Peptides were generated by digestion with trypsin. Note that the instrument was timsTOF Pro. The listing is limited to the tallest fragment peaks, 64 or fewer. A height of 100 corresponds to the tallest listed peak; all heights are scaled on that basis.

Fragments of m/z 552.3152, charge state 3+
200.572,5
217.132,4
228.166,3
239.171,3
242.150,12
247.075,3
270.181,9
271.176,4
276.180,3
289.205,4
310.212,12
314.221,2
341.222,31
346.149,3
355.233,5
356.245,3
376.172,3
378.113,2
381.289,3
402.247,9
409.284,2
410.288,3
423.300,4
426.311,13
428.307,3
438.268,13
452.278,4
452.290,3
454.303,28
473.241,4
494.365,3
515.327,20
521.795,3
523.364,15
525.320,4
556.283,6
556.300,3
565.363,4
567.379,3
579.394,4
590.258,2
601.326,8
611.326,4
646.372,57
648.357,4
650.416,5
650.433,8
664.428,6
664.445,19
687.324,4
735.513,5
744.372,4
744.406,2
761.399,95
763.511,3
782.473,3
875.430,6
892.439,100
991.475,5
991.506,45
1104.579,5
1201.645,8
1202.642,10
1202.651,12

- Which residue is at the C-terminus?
  Residue: arginine (R).

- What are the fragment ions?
  892.439 y7, 761.399 y6, 646.372 y5, 991.506 y8, 341.222 b4, 454.303 b5, 515.327 y4, 664.445 b7, 426.311 a5, 242.150 IGA internal, 1202.651 y10 iso1, 310.212 PIV internal, 1202.642 y10 iso1, 402.247 y3, 270.181 b3, 1201.645 y10, 601.326 y10²⁺, 556.283 PIVMD internal, 355.233 IGAI internal, 735.513 a8, 271.176 y2-NH3, 687.324 PIVMDM internal, 744.372 y6-NH3, 423.300 IPIV internal, 763.511 b8, 247.075 MD internal, 378.113 MDM internal

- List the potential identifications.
  VIGAIPIVMDMLNIR (99%)

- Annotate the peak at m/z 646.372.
  At m/z 646.372: y5, corresponding to the last 5 residues (MLNIR), charge 1+.

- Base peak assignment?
  The peak at m/z 892.439 is assigned to y7, which represents the last 7 residues (MDMLNIR), charge 1+.